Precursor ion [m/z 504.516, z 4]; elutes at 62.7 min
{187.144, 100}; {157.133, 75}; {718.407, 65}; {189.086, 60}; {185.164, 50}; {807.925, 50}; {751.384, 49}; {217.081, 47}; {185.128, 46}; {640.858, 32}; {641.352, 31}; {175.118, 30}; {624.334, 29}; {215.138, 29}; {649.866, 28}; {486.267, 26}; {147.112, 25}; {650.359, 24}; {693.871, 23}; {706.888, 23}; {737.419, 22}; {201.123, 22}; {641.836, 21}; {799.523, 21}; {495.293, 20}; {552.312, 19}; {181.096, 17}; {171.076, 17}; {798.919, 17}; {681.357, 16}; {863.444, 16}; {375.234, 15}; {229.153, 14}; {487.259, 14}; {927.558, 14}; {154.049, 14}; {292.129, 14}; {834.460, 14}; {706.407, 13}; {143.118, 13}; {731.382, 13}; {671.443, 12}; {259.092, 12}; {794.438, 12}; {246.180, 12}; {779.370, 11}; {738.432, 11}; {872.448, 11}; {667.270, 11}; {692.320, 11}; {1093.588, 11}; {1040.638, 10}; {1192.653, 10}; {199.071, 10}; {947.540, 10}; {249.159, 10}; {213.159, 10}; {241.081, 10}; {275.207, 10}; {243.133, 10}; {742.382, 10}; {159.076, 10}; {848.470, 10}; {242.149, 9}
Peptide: LASELDH(+57.02)VQEVLEGYKK, 85% / anything else, 15%
Chemical formula: C89H143N23O30 | Share of listed intensity explained: 30% | Bond coverage: 12 of 16 | Observed mass: 2014.035 Da | Residues whose order the peaks leave open: L1-A2, Q9-V11, G14-Y15
Annotated peaks: 147.112 y1; 275.207 y2; 495.293 y4; 624.334 y5; 737.419 y6; 1093.588 y9; 1192.653 y10; 693.871 y11^2; 751.384 y12^2; 807.925 y13^2; 872.448 y14^2; 185.128 b2; 742.382 y12-H2O^2; 798.919 y13-H2O^2; 863.444 y14-H2O^2; 157.133 a2

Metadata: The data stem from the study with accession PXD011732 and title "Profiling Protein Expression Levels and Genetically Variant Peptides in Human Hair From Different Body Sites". The sample under study is from Homo sapiens. The digesting enzyme was trypsin. Acquisition details: instrument Q Exactive, fragmentation HCD.